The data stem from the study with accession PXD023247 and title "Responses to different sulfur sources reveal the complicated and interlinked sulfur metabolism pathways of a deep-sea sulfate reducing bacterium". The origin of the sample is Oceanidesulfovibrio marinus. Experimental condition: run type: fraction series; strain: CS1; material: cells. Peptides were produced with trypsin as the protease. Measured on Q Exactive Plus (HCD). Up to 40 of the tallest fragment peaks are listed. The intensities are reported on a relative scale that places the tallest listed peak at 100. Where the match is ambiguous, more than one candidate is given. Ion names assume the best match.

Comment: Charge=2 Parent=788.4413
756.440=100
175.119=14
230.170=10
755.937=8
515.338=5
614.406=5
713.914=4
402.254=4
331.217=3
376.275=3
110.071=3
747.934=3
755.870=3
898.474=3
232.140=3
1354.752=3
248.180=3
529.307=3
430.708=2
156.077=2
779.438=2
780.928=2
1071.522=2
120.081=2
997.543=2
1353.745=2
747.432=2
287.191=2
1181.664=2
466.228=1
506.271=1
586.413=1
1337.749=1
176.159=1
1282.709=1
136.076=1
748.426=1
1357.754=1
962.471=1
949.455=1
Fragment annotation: 175.119 -> y1, 962.471 -> y8, 331.217 -> b1, 402.254 -> b2, 515.338 -> b3, 614.406 -> b4, 898.474 -> y8-CH4SO, 997.543 -> y9-CH4SO, 1181.664 -> y11-CH4SO, 586.413 -> a4, 756.440 -> prec-CH4SO++, 779.438 -> prec-H2O++, 230.170 -> cleaved tag
Top hit: [TMT6plex]-TALVGM[Oxidation]QILNDR
P(correct): 90%
Molecular formula: C64[13C]4H119N18[15N]O21S
Calculated monoisotopic mass: 1574.8653 Da
Precursor neutral mass: 1574.868 Da
Residues whose order the peaks leave open: G5-D11